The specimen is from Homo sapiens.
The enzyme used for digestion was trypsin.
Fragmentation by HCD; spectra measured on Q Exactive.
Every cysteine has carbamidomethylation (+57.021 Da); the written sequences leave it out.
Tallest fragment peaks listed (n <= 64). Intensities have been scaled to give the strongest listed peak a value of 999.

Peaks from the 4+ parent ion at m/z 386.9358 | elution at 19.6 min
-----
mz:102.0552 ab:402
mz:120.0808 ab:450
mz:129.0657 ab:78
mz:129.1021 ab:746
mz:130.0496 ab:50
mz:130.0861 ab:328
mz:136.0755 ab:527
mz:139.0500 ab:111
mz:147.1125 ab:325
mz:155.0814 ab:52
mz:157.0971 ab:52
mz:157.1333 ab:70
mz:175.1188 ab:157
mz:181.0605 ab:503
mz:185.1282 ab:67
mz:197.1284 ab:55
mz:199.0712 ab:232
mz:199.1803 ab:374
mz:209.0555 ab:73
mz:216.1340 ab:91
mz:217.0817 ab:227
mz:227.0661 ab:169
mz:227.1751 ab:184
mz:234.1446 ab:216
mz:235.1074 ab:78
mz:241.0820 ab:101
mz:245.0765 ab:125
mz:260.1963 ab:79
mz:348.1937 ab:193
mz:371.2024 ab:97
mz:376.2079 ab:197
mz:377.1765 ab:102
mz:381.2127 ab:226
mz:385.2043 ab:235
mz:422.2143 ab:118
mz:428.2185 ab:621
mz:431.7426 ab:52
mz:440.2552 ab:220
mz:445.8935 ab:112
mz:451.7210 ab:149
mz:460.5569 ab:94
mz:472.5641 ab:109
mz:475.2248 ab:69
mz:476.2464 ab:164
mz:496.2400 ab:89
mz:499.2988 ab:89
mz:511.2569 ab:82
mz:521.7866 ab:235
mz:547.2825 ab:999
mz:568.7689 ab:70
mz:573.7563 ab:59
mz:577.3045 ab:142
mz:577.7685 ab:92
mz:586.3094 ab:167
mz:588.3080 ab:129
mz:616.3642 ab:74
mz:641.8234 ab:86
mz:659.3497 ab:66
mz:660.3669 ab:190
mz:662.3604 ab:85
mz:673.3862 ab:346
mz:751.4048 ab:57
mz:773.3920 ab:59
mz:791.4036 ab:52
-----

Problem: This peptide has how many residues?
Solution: Number of residues: 12.

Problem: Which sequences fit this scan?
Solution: EDEEYKRVDFSK
P(correct): 0.99

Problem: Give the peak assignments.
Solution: 102.0552 a1; 120.0808 F immonium; 129.1021 y1-H2O; 130.0861 y1-NH3; 136.0755 Y immonium; 147.1125 y1; 216.1340 y2-H2O; 217.0817 a2; 227.0661 b2-H2O; 234.1446 y2; 245.0765 b2; 348.1937 y8(3+); 371.2024 RVD internal; 376.2079 y6(2+); 381.2127 y3; 431.7426 y7-NH3(2+); 440.2552 y7(2+); 472.5641 y11(3+); 496.2400 y4; 499.2988 KRVD internal; 521.7866 y8(2+); 573.7563 b9-H2O(2+); 577.3045 EYKR internal; 586.3094 y9(2+); 641.8234 y10-H2O(2+); 751.4048 y6

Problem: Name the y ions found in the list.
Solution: y1, y2, y3, y4, y6, y7, y8, y9 and y11.